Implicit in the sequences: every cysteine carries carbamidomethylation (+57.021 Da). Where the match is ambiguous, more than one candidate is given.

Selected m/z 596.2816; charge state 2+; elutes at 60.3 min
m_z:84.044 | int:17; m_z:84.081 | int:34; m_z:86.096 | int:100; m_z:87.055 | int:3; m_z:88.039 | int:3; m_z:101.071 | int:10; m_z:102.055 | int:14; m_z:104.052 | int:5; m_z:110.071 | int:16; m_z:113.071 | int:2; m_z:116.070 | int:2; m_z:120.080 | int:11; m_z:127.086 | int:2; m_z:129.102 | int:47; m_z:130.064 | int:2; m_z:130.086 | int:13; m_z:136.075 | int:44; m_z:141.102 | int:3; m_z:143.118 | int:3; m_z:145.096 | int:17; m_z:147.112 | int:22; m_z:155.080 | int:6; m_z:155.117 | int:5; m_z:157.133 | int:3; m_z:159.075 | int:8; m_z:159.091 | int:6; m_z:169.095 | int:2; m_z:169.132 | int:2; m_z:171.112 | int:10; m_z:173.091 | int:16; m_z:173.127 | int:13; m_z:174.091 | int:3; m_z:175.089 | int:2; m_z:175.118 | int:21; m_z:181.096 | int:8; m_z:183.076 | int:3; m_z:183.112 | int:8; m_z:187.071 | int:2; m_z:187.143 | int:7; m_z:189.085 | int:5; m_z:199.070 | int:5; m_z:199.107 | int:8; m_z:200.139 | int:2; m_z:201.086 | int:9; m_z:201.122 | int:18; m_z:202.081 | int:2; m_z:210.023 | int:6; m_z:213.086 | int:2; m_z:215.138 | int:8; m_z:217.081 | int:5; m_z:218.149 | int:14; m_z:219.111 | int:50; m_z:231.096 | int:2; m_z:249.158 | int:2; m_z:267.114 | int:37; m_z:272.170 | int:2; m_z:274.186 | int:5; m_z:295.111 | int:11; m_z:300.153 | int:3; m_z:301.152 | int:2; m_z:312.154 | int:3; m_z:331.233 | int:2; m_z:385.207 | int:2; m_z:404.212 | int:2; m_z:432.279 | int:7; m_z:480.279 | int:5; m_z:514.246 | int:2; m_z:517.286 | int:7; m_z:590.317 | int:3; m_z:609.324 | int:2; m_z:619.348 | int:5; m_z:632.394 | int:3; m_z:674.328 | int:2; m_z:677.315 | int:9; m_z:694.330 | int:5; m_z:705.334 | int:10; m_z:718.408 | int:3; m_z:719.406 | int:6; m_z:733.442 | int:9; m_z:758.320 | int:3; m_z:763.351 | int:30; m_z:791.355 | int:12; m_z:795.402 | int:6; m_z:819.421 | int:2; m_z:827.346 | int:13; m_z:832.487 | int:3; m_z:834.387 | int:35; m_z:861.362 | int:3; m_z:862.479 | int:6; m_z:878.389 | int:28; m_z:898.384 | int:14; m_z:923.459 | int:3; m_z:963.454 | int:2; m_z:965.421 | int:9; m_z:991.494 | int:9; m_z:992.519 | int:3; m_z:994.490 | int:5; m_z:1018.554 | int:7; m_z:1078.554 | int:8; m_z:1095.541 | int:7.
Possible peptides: {"EAISNCGWVR": "99%"}
Elemental formula: C50H78N16O16S; Calculated mass: 1190.5502 Da; Precursor mass error: -1.3 ppm; Backbone bonds with an ion: 7 of 9; Taxon: Mytilus edulis; Precursor neutral mass: 1190.549 Da; Order not shown by the fragments: E1-A2, G7-W8
Annotation: 175.118 -> y1 | 274.186 -> y2 | 517.286 -> y4 | 677.315 -> y5 | 791.355 -> y6 | 878.389 -> y7 | 201.086 -> b2 | 861.362 -> y7-17 | 183.076 -> b2-18 | 102.055 -> a1 | 173.091 -> a2 | 84.044 -> imm E-18 | 86.096 -> imm L/I | 87.055 -> imm N | 159.091 -> imm W

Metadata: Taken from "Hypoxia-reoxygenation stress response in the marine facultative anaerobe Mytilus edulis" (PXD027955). Sample source (organism): Mytilus edulis. Sample conditions: material: digestive gland mitochondria; extract: phosphoprotein enrichment; treatment: hypoxia-reoxygenation (10 min anoxia, 15 min reoxygenation). The proteins were cleaved with trypsin. Mass spectrometer: Q Exactive.